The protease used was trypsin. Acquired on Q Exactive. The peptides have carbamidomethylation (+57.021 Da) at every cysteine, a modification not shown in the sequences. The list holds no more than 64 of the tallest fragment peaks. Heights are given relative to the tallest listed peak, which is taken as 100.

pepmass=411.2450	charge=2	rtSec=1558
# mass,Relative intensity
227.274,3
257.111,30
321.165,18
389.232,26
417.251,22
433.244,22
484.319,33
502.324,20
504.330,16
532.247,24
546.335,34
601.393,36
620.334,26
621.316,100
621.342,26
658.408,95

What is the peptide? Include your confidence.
{"YGVLIEK": "secure"}

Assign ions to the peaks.
- 389.232: y3
- 433.244: b4
- 484.319: y4-H2O
- 502.324: y4
- 546.335: b5
- 601.393: y5
- 658.408: y6

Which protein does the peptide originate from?
thioredoxin-dependent peroxiredoxin (CHLRE_17g743897v5, A0A2K3CRX7), residues 186 to 192.

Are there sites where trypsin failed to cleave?
No site was missed.